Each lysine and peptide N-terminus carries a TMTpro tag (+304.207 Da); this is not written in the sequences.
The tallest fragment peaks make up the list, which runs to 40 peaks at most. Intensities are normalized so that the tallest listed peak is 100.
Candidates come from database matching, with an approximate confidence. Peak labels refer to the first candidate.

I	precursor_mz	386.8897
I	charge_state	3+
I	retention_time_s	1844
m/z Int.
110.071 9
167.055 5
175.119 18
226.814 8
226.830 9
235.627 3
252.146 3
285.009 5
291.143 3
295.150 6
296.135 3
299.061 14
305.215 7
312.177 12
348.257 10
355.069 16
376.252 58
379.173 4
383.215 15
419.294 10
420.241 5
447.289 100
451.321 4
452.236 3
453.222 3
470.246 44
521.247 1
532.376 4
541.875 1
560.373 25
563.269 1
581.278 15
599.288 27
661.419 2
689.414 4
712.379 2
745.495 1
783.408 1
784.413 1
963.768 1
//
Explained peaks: y1+ +R = 175.119, y2+ +H = 312.177, y3+ +A = 383.215, y4+ +S = 470.246, y4++ = 235.627, y5+ +E = 599.288, y6+ +L = 712.379, y7+ +A = 783.408, b1+ +A = 376.252, b2+ +A = 447.289, b3+ +L = 560.373, b4+ +E = 689.414, y2-NH3+ = 295.150, y4-H2O+ = 452.236, y4-NH3+ = 453.222, y5-H2O+ = 581.278, y5-H2O++ = 291.143, a1+ = 348.257, a2+ = 419.294, a3+ = 532.376, a4+ = 661.419, SAH internal = 296.135, imm(H) = 110.071, intact tag = 305.215
Call: AALESAHR
Probability: 0.99
Formula: C43[13C]7H84N14[15N]2O15 | Calculated monoisotopic mass: 1157.6478 Da | Precursor mass error: -0.4 ppm | Bonds covered: 7 of 7 | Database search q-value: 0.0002 | Residues the ladder does not order: none

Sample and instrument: The proteins were cleaved with trypsin. Spectra were acquired on Orbitrap Fusion Lumos.